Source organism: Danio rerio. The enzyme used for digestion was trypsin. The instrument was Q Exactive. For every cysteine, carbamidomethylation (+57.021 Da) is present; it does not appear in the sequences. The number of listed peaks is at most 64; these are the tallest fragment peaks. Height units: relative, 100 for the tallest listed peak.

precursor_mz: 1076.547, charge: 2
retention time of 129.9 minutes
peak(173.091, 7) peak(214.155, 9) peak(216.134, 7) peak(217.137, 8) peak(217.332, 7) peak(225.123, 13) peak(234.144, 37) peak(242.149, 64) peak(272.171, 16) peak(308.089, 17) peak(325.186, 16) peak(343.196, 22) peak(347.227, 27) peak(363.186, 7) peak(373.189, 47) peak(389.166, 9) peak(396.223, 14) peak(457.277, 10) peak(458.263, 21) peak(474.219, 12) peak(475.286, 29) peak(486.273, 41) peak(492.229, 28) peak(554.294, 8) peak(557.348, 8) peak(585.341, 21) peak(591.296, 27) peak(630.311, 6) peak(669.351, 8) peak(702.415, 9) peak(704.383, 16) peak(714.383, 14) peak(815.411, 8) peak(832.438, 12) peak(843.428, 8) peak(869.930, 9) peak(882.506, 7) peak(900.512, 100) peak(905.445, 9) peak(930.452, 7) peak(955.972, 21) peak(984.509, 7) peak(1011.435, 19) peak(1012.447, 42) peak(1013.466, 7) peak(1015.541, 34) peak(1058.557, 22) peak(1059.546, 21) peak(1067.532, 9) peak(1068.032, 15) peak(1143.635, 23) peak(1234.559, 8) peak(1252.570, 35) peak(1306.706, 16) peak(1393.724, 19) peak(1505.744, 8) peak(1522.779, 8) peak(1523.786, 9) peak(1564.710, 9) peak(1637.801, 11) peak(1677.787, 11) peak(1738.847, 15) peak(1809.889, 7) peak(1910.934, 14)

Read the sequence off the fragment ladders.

Precursor m/z 1076.547 at 2+ works out to 2151.079 Da neutral mass.

y series, C-terminal residue first, counted from water plus a proton (19.018):
y2 234.144: +215.126 = a gap that fits K + S (order open)
y3 347.227: +113.083 = L/I
y4 475.286: +128.059 = Q
y6 702.415: +227.129 = a gap that fits A + R, or L/I + N, or Q + V (order open)
y8 900.512: +198.097 = a gap that fits P + T (order open)
y9 1015.541: +115.029 = D
y10 1143.635: +128.094 = K
y11 1306.706: +163.071 = Y
y12 1393.724: +87.018 = S
y13 1522.779: +129.055 = E
y14 1637.801: +115.022 = D
y15 1738.847: +101.046 = T
y16 1809.889: +71.042 = A
y17 1910.934: +101.045 = T
From the final y ion to the whole peptide (MH+): 241.15 = a gap that fits L/I + Q (order open)

b fragments, read from the N-terminus, starting with one proton (1.007):
b2 242.149: +241.142 = a gap that fits L/I + Q (order open)
b3 343.196: +101.047 = T
b ion 630.311: +287.115 = a gap that fits T + W (order open)
b ion 1252.570: +622.259 = a gap, not read here
b ion 1564.710: +312.140 = a gap, not read here
b ion 1677.787: +113.077 = L/I

From b 1564.710, y 702.415 and the neutral mass: 114.03 = N

The steps fix [241.142]TATDESYKD[198.097]NLQL[215.126], where a mass stands for residues that they leave open. Leu and Ile weigh the same, so both are written L.

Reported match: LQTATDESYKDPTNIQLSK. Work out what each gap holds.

241.142 = LQ (calculated 241.143)
198.097 = PT (calculated 198.100)
215.126 = SK (calculated 215.127)
Peptide mass: 2151.070 Da (calculated).

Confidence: 99%
Fragment assignments:
* 900.512 = y8
* 242.149 = b2
* 234.144 = y2
* 1252.570 = b11
* 1015.541 = y9
* 475.286 = y4
* 347.227 = y3
* 1143.635 = y10
* 343.196 = b3
* 458.263 = y4-NH3
* 955.972 = y17++
* 1393.724 = y12
* 1306.706 = y11
* 325.186 = b3-H2O
* 1068.032 = parent-NH3++
* 1738.847 = y15
* 396.223 = b4-H2O
* 1910.934 = y17
* 225.123 = b2-NH3
* 1677.787 = b15
* 1637.801 = y14
* 457.277 = y4-H2O
* 869.930 = y15++
* 905.445 = y16++
* 702.415 = y6
* 1523.786 = y13 isotope
* 1067.532 = parent-H2O++
* 1564.710 = b14
* 214.155 = a2
* 389.166 = int. TATD
* 554.294 = int. PTNIQ
* 1522.779 = y13
* 1234.559 = b11-H2O
* 1505.744 = y13-NH3
* 216.134 = y2-H2O
* 882.506 = y8-H2O
* 1809.889 = y16
* 173.091 = int. TA
* 630.311 = b6